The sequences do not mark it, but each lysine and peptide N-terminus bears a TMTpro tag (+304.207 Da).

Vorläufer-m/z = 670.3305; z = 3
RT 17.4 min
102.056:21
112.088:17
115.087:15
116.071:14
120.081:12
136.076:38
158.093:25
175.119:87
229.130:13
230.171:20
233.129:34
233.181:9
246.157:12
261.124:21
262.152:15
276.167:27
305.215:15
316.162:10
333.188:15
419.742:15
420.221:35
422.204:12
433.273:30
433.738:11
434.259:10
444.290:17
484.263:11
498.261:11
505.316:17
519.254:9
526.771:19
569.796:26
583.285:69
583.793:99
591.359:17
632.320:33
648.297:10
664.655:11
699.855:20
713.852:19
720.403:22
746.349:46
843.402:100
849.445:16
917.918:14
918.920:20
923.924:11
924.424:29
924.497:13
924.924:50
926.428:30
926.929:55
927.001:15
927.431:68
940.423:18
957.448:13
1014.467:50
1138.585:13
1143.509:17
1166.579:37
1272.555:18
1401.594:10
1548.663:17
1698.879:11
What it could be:
1) RFEEEGNPYYSSAR (0.99)
Mods: only the fixed ones
Molecular formula: C82[13C]7H130N22[15N]2O29
Precursor error: +4.3 ppm
Share of listed intensity explained: 64%
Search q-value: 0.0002
Species: Mus musculus
Measured neutral mass: 2007.970 Da
Peak identities:
y7	843.402
b7 2+	583.793
y1	175.119
y5	583.285
y9	1014.467
y6	746.349
imm. Y	136.076
b7	1166.579
y4	420.221
internal-PY-CO	233.129
b8 2+	632.320
y1-NH3	158.093
b3-NH3	720.403
internal-PY	261.124
imm. E	102.056
b9 2+	713.852
b6 2+	526.771
y8-NH3	940.423
y11	1272.555
y10	1143.509
y13	1548.663
imm. R-NH3	112.088
b2-NH3	591.359
b4-NH3	849.445
y3	333.188
intact tag	305.215
y2-NH3	229.130
a7	1138.585
y8	957.448
imm. F	120.081
y2	246.157
y7 2+	422.204
precursor-NH3 3+	664.655
b5 2+	498.261
b4 2+	433.738
y3-NH3	316.162
y12	1401.594

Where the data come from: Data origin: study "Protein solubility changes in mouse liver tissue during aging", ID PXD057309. The sample material stems from Mus musculus. The sample: run type: fraction series; material: liver; fraction: 22. Proteins were digested with trypsin. The spectra come from Orbitrap Exploris 480, and fragmentation was by HCD.